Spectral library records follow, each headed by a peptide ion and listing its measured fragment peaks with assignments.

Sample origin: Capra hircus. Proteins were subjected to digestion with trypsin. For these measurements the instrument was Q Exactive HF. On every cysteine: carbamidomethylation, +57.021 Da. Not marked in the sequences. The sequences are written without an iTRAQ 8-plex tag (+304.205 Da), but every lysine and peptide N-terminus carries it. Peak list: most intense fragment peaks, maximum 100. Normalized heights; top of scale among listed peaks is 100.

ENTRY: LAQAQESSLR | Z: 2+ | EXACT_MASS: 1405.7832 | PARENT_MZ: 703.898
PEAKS
> 101.071=12% imm Q
> 102.055=4% imm E
> 110.071=11%
> 112.087=13% imm R-NH3
> 127.087=6%
> 136.076=11%
> 139.087=12%
> 141.093=18%
> 145.101=21%
> 147.109=22%
> 149.116=6%
> 157.097=5%
> 158.093=15% y1-NH3
> 159.104=14%
> 163.111=8%
> 171.076=7%
> 173.128=5%
> 175.119=75% y1
> 200.103=13% internal-AQ
> 201.182=32%
> 203.185=28%
> 205.191=15%
> 219.192=9%
> 221.195=17%
> 223.201=6%
> 227.421=7%
> 271.146=13%
> 289.157=5%
> 304.225=14%
> 305.211=21% intact tag
> 375.235=6% y3
> 390.301=11% a1
> 418.294=45% b1
> 420.236=5%
> 434.252=14%
> 440.176=5%
> 462.268=20% y4
> 489.330=14% b2
> 562.343=8%
> 586.329=23%
> 591.304=6% y5
> 605.353=5%
> 617.386=12% b3
> 619.345=6%
> 623.873=11%
> 625.304=5%
> 682.392=16%
> 688.419=7% b4
> 719.371=10% y6
> 790.408=24% y7
> 901.440=7% y8-NH3
> 918.465=18% y8
> 930.541=10%
> 931.304=5%
> 987.474=7%
> 989.499=66% y9
> 1059.584=18%
> 1084.560=6%
> 1085.551=14%
> 1102.581=100% b8-NH3
> 1184.640=6%
> 1188.599=9%
> 1217.678=6%
> 1242.650=6%
> 1246.666=6%
> 1258.683=6%
> 1260.680=18%
> 1264.684=19%
> 1266.677=9%
Posterior probability: 0.99

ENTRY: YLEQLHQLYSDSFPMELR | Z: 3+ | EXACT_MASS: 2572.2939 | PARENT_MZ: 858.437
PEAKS
> 101.071=12% imm Q
> 110.072=100% imm H
> 130.095=10%
> 144.770=9%
> 147.407=9%
> 175.121=13% y1
> 201.181=16%
> 219.193=11%
> 227.409=19%
> 468.273=27% b1
> 517.946=10%
> 553.318=17%
> 581.355=13% b2
> 608.835=14% b7²⁺
> 635.566=10%
> 645.344=13% y5
> 710.401=16% b3
> 838.462=33% b4
> 879.455=21% y7
> 951.551=36% b5
> 1244.561=19% y10
Posterior probability: 0.99

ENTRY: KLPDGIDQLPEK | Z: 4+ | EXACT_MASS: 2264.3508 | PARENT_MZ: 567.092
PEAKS
> 101.071=38% imm Q
> 102.055=6% imm E
> 110.071=18%
> 129.102=7%
> 130.086=5%
> 133.061=13%
> 136.075=6%
> 139.087=13%
> 141.091=20%
> 141.104=6%
> 143.107=9%
> 145.100=23%
> 147.109=27%
> 149.117=14%
> 153.108=12%
> 157.098=6%
> 159.104=9%
> 163.111=9%
> 165.118=5%
> 171.155=3%
> 197.129=4%
> 199.108=28% internal-PE-CO
> 200.107=4%
> 201.183=45%
> 202.089=4%
> 203.183=41%
> 205.190=26%
> 213.087=10% internal-PD
> 213.112=4%
> 215.120=5%
> 219.193=41%
> 221.194=35%
> 223.201=22%
> 227.101=16% internal-PE
> 227.412=9%
> 233.133=3%
> 244.093=10% internal-DQ
> 259.095=5%
> 270.109=14% internal-PDG
> 305.208=27% intact tag
> 311.117=6%
> 313.123=7%
> 323.219=4%
> 330.204=7% y3-H2O²⁺
> 337.188=8%
> 339.208=63% y3²⁺
> 339.259=4%
> 340.153=3%
> 355.198=8%
> 355.255=4%
> 368.758=5%
> 369.256=97% b1²⁺
> 383.191=7% internal-LPDG
> 388.283=8%
> 411.801=22%
> 418.293=8%
> 420.236=11%
> 425.300=5%
> 425.798=100% b2²⁺
> 433.304=5% y1-H2O
> 451.314=83% y1
> 480.210=4%
> 482.837=7%
> 483.345=4%
> 498.221=22%
> 503.833=4%
> 515.245=8%
> 517.319=4%
> 517.832=9%
> 519.322=4%
> 528.376=6%
> 531.332=4%
> 531.838=75% b4²⁺
> 533.319=4%
> 538.350=4%
> 546.378=5%
> 560.349=62% b5²⁺
> 562.346=15% y2-H2O
> 580.357=43% y2
> 595.403=4%
> 602.892=21%
> 611.305=5%
> 616.891=16% b6²⁺
> 626.278=7% internal-PDGIDQ
> 632.408=5%
> 674.404=78% b7²⁺
> 677.409=87% y3
> 682.919=26%
> 710.491=4%
> 724.439=10%
> 737.508=25% b1
> 738.425=27%
> 758.469=8%
> 822.595=5% a2
> 850.587=18% b2
> 900.580=4%
> 1043.604=11%
> 1129.610=4%
> 1144.640=4%
> 1171.665=4%
Posterior probability: 0.99

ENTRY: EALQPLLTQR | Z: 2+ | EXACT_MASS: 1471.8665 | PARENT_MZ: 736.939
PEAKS
> 100.523=5%
> 101.071=17% imm Q
> 102.055=6% imm E
> 110.072=13%
> 112.087=11% imm R-NH3
> 137.599=5%
> 139.087=8%
> 141.093=11%
> 145.101=10%
> 147.109=24%
> 149.116=8%
> 157.132=6%
> 159.104=12%
> 165.117=9%
> 166.000=8%
> 171.047=5%
> 175.119=43% y1
> 183.149=10%
> 197.127=7%
> 201.182=36%
> 203.184=43%
> 205.191=15%
> 209.548=6%
> 211.145=18%
> 219.193=13%
> 221.195=15%
> 223.201=10%
> 227.437=12%
> 230.114=8%
> 242.149=10%
> 269.126=8%
> 286.152=9% y2-NH3
> 287.106=7%
> 303.178=5% y2
> 304.220=8%
> 305.211=12% intact tag
> 320.838=6%
> 381.241=5%
> 387.200=6% y3-NH3
> 404.227=6% y3
> 406.259=9% a1
> 407.266=13%
> 434.251=64% b1
> 442.228=7%
> 451.308=12%
> 487.289=5% b2-H2O
> 505.286=34% b2
> 591.386=10%
> 618.377=19% b3
> 710.418=10% y6-NH3
> 711.428=12%
> 719.455=6%
> 727.439=25% y6
> 728.447=43%
> 746.432=16% b4
> 826.342=5%
> 837.517=6%
> 838.485=7% y7-NH3
> 839.477=7%
> 855.495=7% y7
> 856.511=12%
> 969.589=21%
> 1039.640=9% y9
> 1040.632=43%
> 1050.614=9%
> 1125.633=8%
> 1151.664=12%
> 1168.675=17%
> 1169.671=100%
> 1253.695=8%
> 1255.672=9%
> 1325.763=7%
> 1327.782=24%
> 1331.785=16%
> 1333.796=9%
Posterior probability: 0.99

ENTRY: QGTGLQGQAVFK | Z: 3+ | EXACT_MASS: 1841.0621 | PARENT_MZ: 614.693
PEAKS
> 101.071=45% imm Q
> 110.071=21%
> 129.066=12%
> 129.102=17%
> 130.086=4%
> 136.076=10%
> 139.087=9%
> 141.066=7%
> 141.092=22%
> 141.104=7%
> 143.106=10%
> 143.118=9%
> 145.101=28%
> 147.109=41%
> 149.116=7%
> 153.107=12%
> 155.082=5%
> 157.097=5%
> 159.105=12%
> 163.097=4%
> 163.111=16%
> 165.118=7%
> 168.077=4%
> 169.061=14%
> 169.133=5%
> 171.113=9%
> 171.208=4%
> 175.120=6%
> 185.103=6%
> 186.088=40%
> 187.127=4%
> 198.088=4%
> 200.104=4%
> 201.182=74%
> 203.115=9%
> 203.184=58%
> 205.190=24%
> 213.115=11%
> 215.121=18%
> 219.151=4%
> 219.193=73%
> 221.195=50%
> 223.201=20%
> 227.427=7%
> 231.125=9%
> 233.131=14%
> 242.149=7%
> 257.125=11% internal-GQA
> 287.167=10%
> 296.135=7%
> 297.120=16%
> 299.172=5% internal-GLQ
> 301.188=4%
> 302.670=4%
> 305.208=28% intact tag
> 314.147=7%
> 315.678=20%
> 322.190=4%
> 323.220=14%
> 324.684=11%
> 368.203=6%
> 378.191=5%
> 380.197=6%
> 381.223=11%
> 392.182=4%
> 394.188=7%
> 396.194=16%
> 405.273=5% a1
> 430.171=4%
> 433.268=54% b1
> 436.252=8%
> 440.279=5%
> 445.256=5%
> 450.312=4%
> 451.316=86% y1
> 457.237=5%
> 461.301=6%
> 464.762=6%
> 473.267=4% b2-NH3
> 473.766=12%
> 490.290=12% b2
> 563.331=4%
> 573.318=15%
> 591.335=18% b3
> 597.379=6%
> 598.383=86% y2
> 630.351=12% b4-H2O
> 631.339=5%
> 647.359=6%
> 648.358=100% b4
> 697.455=24% y3
> 733.450=22% a5
> 760.446=4%
> 761.442=67% b5
> 768.486=17% y4
> 889.501=25% b6
> 946.522=18% b7
> 947.512=4%
> 1074.588=8% b8
> 1145.629=5%
Posterior probability: 0.99

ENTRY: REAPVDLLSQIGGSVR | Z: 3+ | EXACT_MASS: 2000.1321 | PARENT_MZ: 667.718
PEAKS
> 101.071=4% imm Q
> 102.055=7% imm E
> 110.071=6%
> 139.086=2%
> 145.101=3%
> 147.109=4%
> 158.093=2% y1-NH3
> 175.119=11% y1
> 183.149=8%
> 197.129=2% internal-PV
> 201.124=3% internal-LS
> 201.181=4%
> 203.184=4%
> 211.072=4%
> 211.144=11%
> 216.098=6% internal-SQ
> 219.192=2%
> 221.194=3%
> 227.410=4%
> 227.440=2%
> 229.118=2% internal-DL
> 231.158=2% b1²⁺
> 239.066=7%
> 241.082=3%
> 257.076=7%
> 257.163=2% y2-NH3
> 259.092=2%
> 264.062=2%
> 281.683=3%
> 282.073=2%
> 283.142=3%
> 295.681=3% b2²⁺
> 298.140=2% internal-EAP
> 305.210=2% intact tag
> 309.084=6%
> 312.156=4% internal-PVD
> 317.201=2%
> 327.095=3%
> 331.197=6% b3²⁺
> 338.208=2%
> 353.109=5%
> 365.726=2%
> 371.121=10%
> 379.725=14% b4²⁺
> 406.258=3%
> 415.263=7%
> 418.241=2% y4
> 425.235=2% internal-PVDL
> 429.261=7% b5²⁺
> 437.771=2%
> 439.180=2%
> 450.779=4%
> 451.312=3%
> 458.237=3% y5-NH3
> 475.261=19% y5
> 486.271=6%
> 486.772=100% b6²⁺
> 495.781=2%
> 496.280=2%
> 519.340=2%
> 529.317=2%
> 536.198=3%
> 538.345=8%
> 543.314=16% b7²⁺
> 573.328=2% b2-NH3
> 588.347=13% y6
> 590.353=3% b2
> 599.856=3% b8²⁺
> 601.348=4%
> 602.377=3%
> 620.387=5%
> 633.394=2% a3
> 634.372=4% b9-H2O²⁺
> 644.361=5% b3-NH3
> 661.388=4% b3
> 675.403=3%
> 698.391=2% y7-H2O
> 699.378=4% y7-NH3
> 715.458=2%
> 716.405=8% y7
> 733.467=5%
> 734.473=6%
> 776.451=3%
> 786.416=2% y8-NH3
> 803.437=27% y8
> 829.518=3% a5
> 846.557=2%
> 847.560=3%
> 857.507=2% b5
> 874.523=2%
> 891.475=2%
> 900.543=2%
> 916.521=9% y9
> 955.509=5% b6-NH3
> 972.537=37% b6
> 976.601=2%
> 1029.599=4% y10
> 1085.623=7% b7
> 1144.628=2% y11
> 1170.705=2%
Posterior probability: 0.99